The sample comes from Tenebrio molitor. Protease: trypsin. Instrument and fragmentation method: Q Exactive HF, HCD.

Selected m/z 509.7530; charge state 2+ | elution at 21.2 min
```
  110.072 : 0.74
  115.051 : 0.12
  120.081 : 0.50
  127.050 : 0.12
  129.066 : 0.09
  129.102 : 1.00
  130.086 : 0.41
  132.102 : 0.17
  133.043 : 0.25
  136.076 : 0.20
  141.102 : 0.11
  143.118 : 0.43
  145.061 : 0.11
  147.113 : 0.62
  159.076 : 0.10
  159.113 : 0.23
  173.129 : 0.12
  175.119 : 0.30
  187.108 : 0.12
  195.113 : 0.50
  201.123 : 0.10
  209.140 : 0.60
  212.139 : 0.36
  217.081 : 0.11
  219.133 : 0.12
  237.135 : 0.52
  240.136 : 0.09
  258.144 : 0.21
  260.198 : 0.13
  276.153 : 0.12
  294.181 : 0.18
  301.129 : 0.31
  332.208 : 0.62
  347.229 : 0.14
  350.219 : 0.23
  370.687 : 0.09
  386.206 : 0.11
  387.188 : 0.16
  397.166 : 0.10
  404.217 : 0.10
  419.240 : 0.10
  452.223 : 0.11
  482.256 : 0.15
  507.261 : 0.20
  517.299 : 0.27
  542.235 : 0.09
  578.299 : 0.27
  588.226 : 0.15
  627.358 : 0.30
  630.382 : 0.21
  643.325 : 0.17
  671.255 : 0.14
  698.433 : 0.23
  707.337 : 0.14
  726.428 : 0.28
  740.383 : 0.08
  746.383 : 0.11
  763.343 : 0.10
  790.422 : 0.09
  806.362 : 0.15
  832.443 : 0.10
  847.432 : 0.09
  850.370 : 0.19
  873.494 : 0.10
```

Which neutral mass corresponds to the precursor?
It comes to 1017.491 Da, via (m/z − 1.00728) × 2.

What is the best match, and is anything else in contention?
GGGGC[Carbamidomethyl]LLQEK
Conf.: 99%

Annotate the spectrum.
115.05 [b2]; 129.10 [y1-H2O]; 130.09 [y1-NH3]; 133.04 [imm. C(cam)]; 147.11 [y1]; 258.14 [y2-H2O]; 276.15 [y2]; 386.21 [y3-H2O]; 387.19 [y3-NH3]; 404.22 [y3]; 517.30 [y4]; 630.38 [y5]; 790.42 [y6]; 847.43 [y7]
Another precursor seems to contribute: YHTSASGDEAC[Carbamidomethyl]SLK [z=3] - 260.20 [y2]; 301.13 [b2]; 347.23 [y3]; 507.26 [y4]; 578.30 [y5]; 707.34 [y6]